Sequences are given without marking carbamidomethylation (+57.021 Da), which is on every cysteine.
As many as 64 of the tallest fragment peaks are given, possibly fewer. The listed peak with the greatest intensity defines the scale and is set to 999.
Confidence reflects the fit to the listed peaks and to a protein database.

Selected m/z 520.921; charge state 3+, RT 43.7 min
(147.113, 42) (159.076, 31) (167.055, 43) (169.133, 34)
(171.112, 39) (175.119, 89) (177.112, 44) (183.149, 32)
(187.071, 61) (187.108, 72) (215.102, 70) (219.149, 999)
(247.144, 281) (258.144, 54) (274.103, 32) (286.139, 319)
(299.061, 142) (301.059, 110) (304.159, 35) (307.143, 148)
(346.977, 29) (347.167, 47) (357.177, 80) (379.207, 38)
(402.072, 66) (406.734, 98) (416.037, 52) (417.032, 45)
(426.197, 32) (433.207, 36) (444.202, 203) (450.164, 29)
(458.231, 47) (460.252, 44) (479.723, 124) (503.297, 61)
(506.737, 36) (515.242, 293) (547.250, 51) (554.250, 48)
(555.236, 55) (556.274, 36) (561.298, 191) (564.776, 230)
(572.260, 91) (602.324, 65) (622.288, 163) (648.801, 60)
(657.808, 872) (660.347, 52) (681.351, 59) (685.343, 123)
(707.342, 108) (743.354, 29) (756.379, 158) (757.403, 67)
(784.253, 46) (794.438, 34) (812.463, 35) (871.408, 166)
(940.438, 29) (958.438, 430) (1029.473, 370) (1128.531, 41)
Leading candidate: FVADVASDALQHCK
Confidence: firm, 99%
Alternatives: none
Modified residues: only the fixed ones; Chemical formula: C67H105N19O22S; Theoretical neutral mass: 1559.7402 Da; Cleavages seen: 13 of 13; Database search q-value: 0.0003
Identified fragments: [(147.113, "y1"), (159.076, "AS internal"), (171.112, "VA internal"), (187.071, "AD internal"), (187.108, "DV-CO internal"), (215.102, "DV internal"), (219.149, "a2"), (247.144, "b2"), (258.144, "VAS internal"), (274.103, "ASD internal"), (286.139, "VAD internal"), (307.143, "y2"), (357.177, "ADVA internal"), (379.207, "LQH internal"), (433.207, "b4"), (444.202, "y3"), (479.723, "y8 2+"), (515.242, "y9 2+"), (554.250, "y4-H2O"), (555.236, "y4-NH3"), (564.776, "y10 2+"), (572.260, "y4"), (622.288, "y11 2+"), (648.801, "y12-H2O 2+"), (657.808, "y12 2+"), (685.343, "y5"), (707.342, "y13 2+"), (756.379, "y6"), (871.408, "y7"), (940.438, "y8-H2O"), (958.438, "y8"), (1029.473, "y9")]

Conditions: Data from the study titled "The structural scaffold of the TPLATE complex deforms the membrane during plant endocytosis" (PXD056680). Origin (species): Arabidopsis thaliana. enzyme=trypsin.